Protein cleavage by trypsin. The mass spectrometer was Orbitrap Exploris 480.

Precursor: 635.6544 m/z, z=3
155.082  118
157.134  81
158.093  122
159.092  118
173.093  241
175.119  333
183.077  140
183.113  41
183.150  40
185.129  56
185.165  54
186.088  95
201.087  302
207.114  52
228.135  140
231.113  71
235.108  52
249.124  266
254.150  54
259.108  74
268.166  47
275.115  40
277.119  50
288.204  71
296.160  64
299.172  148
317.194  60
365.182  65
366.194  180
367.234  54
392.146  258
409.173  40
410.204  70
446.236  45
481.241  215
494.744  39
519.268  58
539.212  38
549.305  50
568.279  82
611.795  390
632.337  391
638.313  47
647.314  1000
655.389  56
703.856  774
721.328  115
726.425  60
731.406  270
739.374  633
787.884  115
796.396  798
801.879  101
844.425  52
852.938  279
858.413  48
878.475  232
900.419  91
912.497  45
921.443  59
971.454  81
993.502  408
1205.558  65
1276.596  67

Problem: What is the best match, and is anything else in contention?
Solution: EALNALASFAADREEAAR [firm, 99%]

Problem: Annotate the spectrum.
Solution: 647.314 = y12^2 | 796.396 = y15^2 | 703.856 = y13^2 | 739.374 = y14^2 | 611.795 = y11^2 | 175.119 = y1 | 201.087 = b2 | 852.938 = y16^2 | 173.093 = a2 | 481.241 = b5-H2O | 366.194 = y6^2 | 299.172 = internal ALN | 183.077 = b2-H2O | 228.135 = internal LN | 158.093 = y1-NH3 | 787.884 = y15-NH3^2 | 186.088 = internal NA | 900.419 = y8-NH3 | 568.279 = y10^2 | 971.454 = y9-NH3 | 157.134 = internal AL-CO | 410.204 = b4-H2O | 1276.596 = y12-NH3 | 1205.558 = y11-NH3 | 296.160 = b3-H2O | 317.194 = y3 | 185.129 = internal AL | 844.425 = y16-NH3^2 | 235.108 = internal SF | 207.114 = internal SF-CO | 638.313 = y12-H2O^2 | 446.236 = y4 | 494.744 = y9^2

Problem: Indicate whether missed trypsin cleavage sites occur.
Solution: Yes; the enzyme missed 1, after R13.

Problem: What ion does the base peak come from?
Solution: m/z 647.314 is identified as y12^2, representing the last 12 residues (ASFAADREEAAR), charge 2+.

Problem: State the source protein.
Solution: NADPH--hemoprotein reductase (CHLRE_01g039350v5, A0A2K3E7B7), residues 369 to 386.